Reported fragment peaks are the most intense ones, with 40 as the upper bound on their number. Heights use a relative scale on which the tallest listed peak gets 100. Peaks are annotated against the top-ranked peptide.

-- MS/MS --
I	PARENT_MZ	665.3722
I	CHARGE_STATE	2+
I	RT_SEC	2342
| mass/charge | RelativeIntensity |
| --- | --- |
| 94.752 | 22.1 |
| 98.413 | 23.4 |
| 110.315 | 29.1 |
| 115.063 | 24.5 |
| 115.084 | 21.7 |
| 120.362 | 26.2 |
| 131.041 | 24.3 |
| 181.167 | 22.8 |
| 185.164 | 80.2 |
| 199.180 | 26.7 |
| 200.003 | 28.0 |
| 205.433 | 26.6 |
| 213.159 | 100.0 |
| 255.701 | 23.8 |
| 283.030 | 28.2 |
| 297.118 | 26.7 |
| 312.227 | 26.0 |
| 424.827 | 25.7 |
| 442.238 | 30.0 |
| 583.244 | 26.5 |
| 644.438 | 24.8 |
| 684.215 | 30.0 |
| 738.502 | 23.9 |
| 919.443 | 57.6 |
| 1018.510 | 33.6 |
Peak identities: 919.44 y8; 1018.51 y9; 213.16 b2; 312.23 b3; 185.16 a2
Candidate: IVVVNESSQNIK 0.90
PTMs: none | Bonds covered: 3 of 11 | Source protein: Endoribonuclease LACTB2 (LACTB2, A0A671Z1S3) | Location: 271-282 | Measured neutral mass: 1328.730 Da | Order taken from the database: I1-V2, N5-K12

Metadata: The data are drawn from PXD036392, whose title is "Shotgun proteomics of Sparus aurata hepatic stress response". The sample was prepared from Sparus aurata. Cleavage enzyme: trypsin. Note that the instrument was Q Exactive.